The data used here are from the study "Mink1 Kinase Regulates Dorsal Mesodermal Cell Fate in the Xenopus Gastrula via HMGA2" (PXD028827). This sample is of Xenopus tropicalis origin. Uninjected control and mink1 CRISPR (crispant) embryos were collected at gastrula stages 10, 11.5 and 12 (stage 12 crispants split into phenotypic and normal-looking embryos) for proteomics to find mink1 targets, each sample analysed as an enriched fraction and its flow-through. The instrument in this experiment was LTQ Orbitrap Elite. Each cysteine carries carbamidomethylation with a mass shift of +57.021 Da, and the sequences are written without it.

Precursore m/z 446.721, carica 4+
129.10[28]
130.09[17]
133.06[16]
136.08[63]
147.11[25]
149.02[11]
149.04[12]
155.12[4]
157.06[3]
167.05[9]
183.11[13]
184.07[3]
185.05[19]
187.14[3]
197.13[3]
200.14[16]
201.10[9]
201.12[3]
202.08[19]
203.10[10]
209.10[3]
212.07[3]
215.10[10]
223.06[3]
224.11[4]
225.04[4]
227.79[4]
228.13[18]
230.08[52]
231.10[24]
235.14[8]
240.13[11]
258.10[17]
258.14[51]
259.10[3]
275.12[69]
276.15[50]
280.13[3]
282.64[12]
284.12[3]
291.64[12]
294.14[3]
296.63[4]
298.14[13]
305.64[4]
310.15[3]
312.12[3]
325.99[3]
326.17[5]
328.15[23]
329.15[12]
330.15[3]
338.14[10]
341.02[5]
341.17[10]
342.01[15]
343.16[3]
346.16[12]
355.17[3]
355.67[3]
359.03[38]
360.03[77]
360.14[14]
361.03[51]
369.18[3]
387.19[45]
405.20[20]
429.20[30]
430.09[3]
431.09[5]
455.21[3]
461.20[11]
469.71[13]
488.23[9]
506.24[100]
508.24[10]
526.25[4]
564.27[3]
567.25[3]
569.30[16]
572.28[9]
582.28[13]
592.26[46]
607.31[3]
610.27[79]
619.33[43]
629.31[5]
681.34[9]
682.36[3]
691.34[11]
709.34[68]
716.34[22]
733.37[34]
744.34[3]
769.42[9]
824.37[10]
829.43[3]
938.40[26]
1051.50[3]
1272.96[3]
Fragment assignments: 147.11: y1; 276.15: y2; 405.20: y3; 203.10: y3++; 506.24: y4; 619.33: y5; 733.37: y6; 275.12: b2; 346.16: b3; 224.11: b4++; 610.27: b5; 305.64: b5++; 709.34: b6; 355.17: b6++; 824.37: b7; 938.40: b8; 469.71: b8++; 1051.50: b9; 526.25: b9++; 129.10: y1-H2O; 130.09: y1-NH3; 258.14: y2-H2O; 387.19: y3-H2O; 488.23: y4-H2O; 716.34: y6-NH3; 829.43: y7-NH3; 328.15: b3-H2O; 429.20: b4-H2O; 215.10: b4-H2O++; 592.26: b5-H2O; 296.63: b5-H2O++; 691.34: b6-H2O; 461.20: b8-NH3++; 582.28: a5; 681.34: a6; 200.14: NL-CO internal; 202.08: N[+0.9840]N-CO internal; 209.10: HA internal; 228.13: NL internal; 230.08: N[+0.9840]N internal; 231.10: TE internal; 259.10: EE internal; 310.15: HAT internal; 329.15: VN[+0.9840]N internal; 343.16: N[+0.9840]NL internal; 360.14: TEE internal; 136.08: imm(Y); 330.15: VN[+0.9840]N internal M+1; 682.36: a6 M+1
Match: HHATYVN[+0.9840]NLNITEEK (likely); HHATYVNN[+0.9840]LNITEEK (unlikely)
The peaks do not settle the modification site.